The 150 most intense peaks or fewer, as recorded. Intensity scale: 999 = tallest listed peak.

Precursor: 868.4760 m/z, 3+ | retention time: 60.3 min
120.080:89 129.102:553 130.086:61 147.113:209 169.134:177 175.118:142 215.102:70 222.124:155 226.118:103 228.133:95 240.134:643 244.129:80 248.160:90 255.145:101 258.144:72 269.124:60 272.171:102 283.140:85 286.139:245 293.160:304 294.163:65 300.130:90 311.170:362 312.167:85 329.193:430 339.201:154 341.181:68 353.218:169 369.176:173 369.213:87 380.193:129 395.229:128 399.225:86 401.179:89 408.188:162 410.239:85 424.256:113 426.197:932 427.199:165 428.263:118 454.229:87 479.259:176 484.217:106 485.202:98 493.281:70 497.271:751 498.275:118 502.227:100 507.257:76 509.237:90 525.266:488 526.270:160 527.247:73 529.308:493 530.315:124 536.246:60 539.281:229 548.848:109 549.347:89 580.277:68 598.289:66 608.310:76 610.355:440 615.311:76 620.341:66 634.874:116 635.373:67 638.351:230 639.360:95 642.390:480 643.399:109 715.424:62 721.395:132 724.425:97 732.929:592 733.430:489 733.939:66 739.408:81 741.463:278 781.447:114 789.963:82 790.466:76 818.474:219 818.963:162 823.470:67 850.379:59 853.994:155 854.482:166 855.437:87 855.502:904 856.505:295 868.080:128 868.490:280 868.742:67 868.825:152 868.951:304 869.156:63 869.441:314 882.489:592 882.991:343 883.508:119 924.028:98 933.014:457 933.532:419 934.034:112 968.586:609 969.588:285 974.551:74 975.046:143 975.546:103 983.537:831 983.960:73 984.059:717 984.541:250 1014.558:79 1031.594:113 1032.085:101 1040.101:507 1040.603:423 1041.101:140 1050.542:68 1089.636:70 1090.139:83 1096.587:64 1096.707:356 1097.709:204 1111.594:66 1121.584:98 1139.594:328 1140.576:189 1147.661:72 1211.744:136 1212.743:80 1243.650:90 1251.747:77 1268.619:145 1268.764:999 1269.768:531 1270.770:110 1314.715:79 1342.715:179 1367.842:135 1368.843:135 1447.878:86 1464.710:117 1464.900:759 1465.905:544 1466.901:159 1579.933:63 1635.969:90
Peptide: (pyro)-QKADVLTTGAGNPVGDKLNVITVGPR - 99%
Elemental formula: C113H191N33O37
Calculated mass: 2602.4079 Da
Explained intensity: 47%
Backbone bonds with an ion: 19 of 25
Source protein: Catalase (CAT, P04040)
Protein positions: 22-47
Species: Homo sapiens
What each peak is: 175.118 [y1], 215.102 [internal DV], 222.124 [b2-H2O], 228.133 [internal LN], 240.134 [b2], 244.129 [internal DK], 255.145 [y2-NH3], 258.144 [internal TVG], 269.124 [internal GNP], 272.171 [y2], 286.139 [internal ADV], 293.160 [b3-H2O], 294.163 [b3-H2O iso1], 300.130 [internal GAGN], 311.170 [b3], 312.167 [y3-NH3], 329.193 [y3], 369.176 [internal PVGD], 399.225 [internal ADVL], 408.188 [b4-H2O], 426.197 [b4], 427.199 [b4 iso1], 428.263 [y4], 497.271 [a5], 498.275 [a5 iso1], 507.257 [b5-H2O], 525.266 [b5], 526.270 [b5 iso1], 529.308 [y5], 530.315 [y5 iso1], 548.848 [y10++], 549.347 [y10++ iso1], 610.355 [a6], 620.341 [b6-H2O], 634.874 [y12++], 635.373 [y12++ iso1], 638.351 [b6], 639.360 [b6 iso1], 642.390 [y6], 643.399 [y6 iso1], 732.929 [y14++], 733.430 [y14++ iso1], 741.463 [y7], 855.502 [y8], 856.505 [y8 iso1], 882.489 [y18++], 882.991 [y18++ iso1], 933.014 [y19++], 968.586 [y9], 969.588 [y9 iso1], 983.537 [y20++]

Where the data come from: Organism of origin: Homo sapiens. Conditions of this sample: clinical group: histologically normal; time: fetal; material: gut; extract: basic reversed-phase peptide fractionation; method: basic reversed-phase fractionation, LTQ Orbitrap Elite; fraction: 19. These are HCD spectra.